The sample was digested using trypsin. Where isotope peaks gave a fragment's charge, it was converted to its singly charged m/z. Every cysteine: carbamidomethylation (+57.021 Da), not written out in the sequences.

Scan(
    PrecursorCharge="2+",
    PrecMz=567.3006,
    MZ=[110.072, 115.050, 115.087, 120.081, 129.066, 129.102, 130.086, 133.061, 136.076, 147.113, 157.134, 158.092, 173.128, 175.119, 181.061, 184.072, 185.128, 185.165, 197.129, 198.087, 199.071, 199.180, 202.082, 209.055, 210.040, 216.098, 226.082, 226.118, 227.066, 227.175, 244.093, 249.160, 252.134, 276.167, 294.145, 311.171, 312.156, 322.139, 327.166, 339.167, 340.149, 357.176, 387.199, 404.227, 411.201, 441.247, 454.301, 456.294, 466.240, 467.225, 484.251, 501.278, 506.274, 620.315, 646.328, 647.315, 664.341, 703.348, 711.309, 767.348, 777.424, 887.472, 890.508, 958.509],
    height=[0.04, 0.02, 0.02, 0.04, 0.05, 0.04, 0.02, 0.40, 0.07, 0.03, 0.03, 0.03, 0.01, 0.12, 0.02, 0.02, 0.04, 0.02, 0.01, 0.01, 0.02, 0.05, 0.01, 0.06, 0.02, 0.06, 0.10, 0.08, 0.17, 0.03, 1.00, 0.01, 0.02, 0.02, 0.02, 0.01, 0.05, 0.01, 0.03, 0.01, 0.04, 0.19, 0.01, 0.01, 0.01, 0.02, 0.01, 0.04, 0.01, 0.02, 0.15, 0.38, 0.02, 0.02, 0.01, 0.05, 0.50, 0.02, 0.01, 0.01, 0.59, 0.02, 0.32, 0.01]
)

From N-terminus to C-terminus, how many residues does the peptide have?
The peptide is 9 residues long.

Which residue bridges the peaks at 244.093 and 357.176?
Observed 113.083, residue mass 113.084, matched to leucine or isoleucine (L/I).

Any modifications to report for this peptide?
None.

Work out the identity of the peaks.
y1 +R: 175.119
y2 +T: 276.167
y3 +Q: 404.227
y4 +P: 501.278
y5 +Y: 664.341
y6 +I: 777.424
y7 +I: 890.508
b2 +DQ: 244.093
b3 +I: 357.176
y1-NH3: 158.092
y3-NH3: 387.199
y4-NH3: 484.251
y5-H2O: 646.328
y5-NH3: 647.315
b2-H2O: 226.082
b2-NH3: 227.066
b3-H2O: 339.167
b3-NH3: 340.149
a2: 216.098
internal II-CO: 199.180
internal PQ: 226.118
internal II: 227.175
internal PQT: 327.166
Imm-Y: 136.076

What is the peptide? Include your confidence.
* DQIIYPQTR - very high

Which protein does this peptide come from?
ATP-binding cassette sub-family D member 3 (LOC118282235, A0A9R0E112, Spodoptera frugiperda), residues 501 to 509 (shared; other genes: 2).

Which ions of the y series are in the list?
y1, y2, y3, y4, y5, y6 and y7.

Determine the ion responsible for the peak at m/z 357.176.
What appears at m/z 357.176 is b3, namely the first 3 residues (DQI), charge 1+.

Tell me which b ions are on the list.
b2 and b3.